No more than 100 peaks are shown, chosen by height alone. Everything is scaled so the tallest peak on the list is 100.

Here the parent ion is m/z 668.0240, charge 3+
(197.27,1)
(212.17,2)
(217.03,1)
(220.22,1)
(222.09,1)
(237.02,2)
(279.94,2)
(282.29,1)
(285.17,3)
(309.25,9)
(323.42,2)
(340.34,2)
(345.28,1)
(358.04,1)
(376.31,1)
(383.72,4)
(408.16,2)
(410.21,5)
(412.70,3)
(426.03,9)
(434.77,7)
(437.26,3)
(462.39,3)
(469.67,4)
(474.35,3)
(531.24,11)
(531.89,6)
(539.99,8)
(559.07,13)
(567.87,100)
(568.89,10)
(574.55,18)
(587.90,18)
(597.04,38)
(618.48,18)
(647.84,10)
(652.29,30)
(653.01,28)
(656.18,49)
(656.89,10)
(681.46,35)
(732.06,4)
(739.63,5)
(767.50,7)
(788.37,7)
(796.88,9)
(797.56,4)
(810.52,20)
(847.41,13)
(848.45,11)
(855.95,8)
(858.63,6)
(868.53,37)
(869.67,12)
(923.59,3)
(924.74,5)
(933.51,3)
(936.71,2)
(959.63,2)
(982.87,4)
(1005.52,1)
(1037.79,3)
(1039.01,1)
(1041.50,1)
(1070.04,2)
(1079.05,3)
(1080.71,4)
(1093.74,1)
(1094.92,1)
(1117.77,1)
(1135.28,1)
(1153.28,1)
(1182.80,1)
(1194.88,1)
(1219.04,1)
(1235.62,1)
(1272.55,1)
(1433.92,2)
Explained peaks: 309.25 is y3 | 434.77 is b8^2 | 462.39 is y9^2 | 474.35 is b9-H2O^2 | 531.24 is b10-H2O^2 | 559.07 is y11-H2O^2 | 567.87 is y11^2 | 587.90 is b11-H2O^2 | 597.04 is b11^2 | 618.48 is y12^2 | 652.29 is b12-H2O^2 | 681.46 is y7 | 739.63 is y14^2 | 767.50 is b7 | 796.88 is y15^2 or b15^2 | 810.52 is y8 | 847.41 is b16^2 | 868.53 is b8 | 869.67 is b8 iso1 | 923.59 is y9 | 924.74 is b18^2 | 1037.79 is y10
Leading candidate: GSR[Label:13C(6)15N(4)]VDIETPNLEGTLTGPK[Label:13C(6)15N(2)], probability 99%
Modified residues: a heavy SILAC label on R3 and a heavy SILAC label on K19
Precursor error: +0.2 ppm
Backbone bonds with an ion: 9 of 18
Residues whose order the peaks leave open: G1-D5, I6-E7, G13-T16, G17-P18

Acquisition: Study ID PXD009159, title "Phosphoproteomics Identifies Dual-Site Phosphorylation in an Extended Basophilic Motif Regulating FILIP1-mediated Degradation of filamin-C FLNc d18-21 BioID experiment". Origin (species): Mus musculus. Recorded for this sample: strain: C2; material: myotubes; treatment: electrical pulse stimulation 4 h; time: differentiation day 4; extract: streptavidin pull-down of biotinylated proteins; mixed conditions: BirA* control, BirA*-FLNc d18-21 with biotin, BirA*-FLNc d18-21 without biotin. The sample was digested using trypsin. The instrument in this experiment was LTQ Orbitrap Elite. Expect fragment mass errors of up to 0.5 m/z.